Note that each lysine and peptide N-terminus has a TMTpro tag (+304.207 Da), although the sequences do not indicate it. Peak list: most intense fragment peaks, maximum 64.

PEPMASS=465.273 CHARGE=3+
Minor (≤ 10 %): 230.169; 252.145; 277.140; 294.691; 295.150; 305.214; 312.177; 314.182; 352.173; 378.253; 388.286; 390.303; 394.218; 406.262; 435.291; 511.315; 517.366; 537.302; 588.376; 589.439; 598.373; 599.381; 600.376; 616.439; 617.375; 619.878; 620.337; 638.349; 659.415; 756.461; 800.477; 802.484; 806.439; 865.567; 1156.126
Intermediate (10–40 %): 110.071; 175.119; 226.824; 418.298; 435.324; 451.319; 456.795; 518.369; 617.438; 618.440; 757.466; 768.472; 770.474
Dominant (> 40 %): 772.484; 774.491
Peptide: TMTPAHK
Probability correct: 0.99
Formula: C49[13C]14H106N12[15N]4O16S
Calculated mass: 1392.8045 Da
Protein match: Methylenetetrahydrofolate--tRNA-(uracil-5-)-methyltransferase TrmFO (trmFO, Q6MHW5)
Precursor neutral mass: 1392.797 Da
Stretches of unproven order: none
Explained peaks:
110.07  imm(H)
294.69  y2(2+)
305.21  whole tag
406.26  b1
451.32  y1
537.30  b2
588.38  y2
620.34  b3-H2O
638.35  b3
659.42  y3
756.46  y4
806.44  b5

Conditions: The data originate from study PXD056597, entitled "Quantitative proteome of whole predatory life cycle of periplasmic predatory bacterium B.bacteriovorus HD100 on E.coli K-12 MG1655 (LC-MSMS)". The specimen is from Bdellovibrio bacteriovorus HD100. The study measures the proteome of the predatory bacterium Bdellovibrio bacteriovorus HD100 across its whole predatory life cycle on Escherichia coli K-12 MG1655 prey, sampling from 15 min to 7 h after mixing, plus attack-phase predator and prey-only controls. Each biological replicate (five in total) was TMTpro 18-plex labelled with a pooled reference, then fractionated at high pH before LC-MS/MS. Sample conditions: strain: HD100 and K-12 MG1655; material: cell pellet; genotype: wild type; medium: Ca/HEPES buffer. Peptides were generated by digestion with trypsin. The spectra were recorded on Orbitrap Fusion Lumos.